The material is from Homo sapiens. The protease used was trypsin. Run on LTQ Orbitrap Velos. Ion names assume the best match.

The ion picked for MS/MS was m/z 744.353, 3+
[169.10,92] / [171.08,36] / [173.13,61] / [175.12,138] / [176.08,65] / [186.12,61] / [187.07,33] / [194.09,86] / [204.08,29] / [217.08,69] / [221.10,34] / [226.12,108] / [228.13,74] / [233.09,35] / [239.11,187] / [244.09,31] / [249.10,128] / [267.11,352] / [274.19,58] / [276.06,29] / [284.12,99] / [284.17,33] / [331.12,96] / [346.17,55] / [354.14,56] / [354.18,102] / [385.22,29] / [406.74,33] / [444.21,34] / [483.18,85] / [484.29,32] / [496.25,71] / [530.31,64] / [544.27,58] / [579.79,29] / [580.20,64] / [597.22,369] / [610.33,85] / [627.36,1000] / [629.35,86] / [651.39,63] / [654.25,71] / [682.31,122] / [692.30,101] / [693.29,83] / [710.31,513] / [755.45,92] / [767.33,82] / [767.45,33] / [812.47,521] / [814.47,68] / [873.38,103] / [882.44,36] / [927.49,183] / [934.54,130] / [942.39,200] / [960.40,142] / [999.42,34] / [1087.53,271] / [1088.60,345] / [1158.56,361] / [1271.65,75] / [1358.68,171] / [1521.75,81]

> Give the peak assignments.
y(1) +R 175.12, y(2) +V 274.19, y(4) +QQ 530.31, y(5) +P 627.36, y(6) +K(+57.02) 812.47, y(6)²⁺ 406.74, y(7) +D 927.49, y(8) +C(+57.02) 1087.53, y(8)²⁺ 544.27, y(9) +A 1158.56, y(9)²⁺ 579.79, y(10) +I 1271.65, y(11) +S 1358.68, y(12) +Y 1521.75, b(2) +HE 267.11, b(3) +S 354.14, b(4) +E 483.18, b(5) +N 597.22, b(6) +L 710.31, b(7) +Y 873.38, b(8) +S 960.40, y(3)-NH3 385.22, y(5)-NH3 610.33, b(2)-H2O 249.10, b(4)-H2O²⁺ 233.09, b(5)-NH3 580.20, b(6)-H2O 692.30, b(6)-NH3 693.29, b(8)-H2O 942.39, a(2) 239.11, a(6) 682.31, int(ES) 217.08, int(PQ) 226.12, int(NL) 228.13, int(EN) 244.09, int(C(+57.02)D) 276.06, int(SEN) 331.12, int(PQQ) 354.18, int(SENL) 444.21

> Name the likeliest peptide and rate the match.
HESENLYSIAC(+57.02)DK(+57.02)PQQVR
Certainty: fairly confident, 90%

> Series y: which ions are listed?
y1, y2, y4, y5, y6, y7, y8, y9, y10, y11 and y12.

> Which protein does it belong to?
Collagen alpha-2(VI) chain (COL6A2, P12110), residues 767 to 784.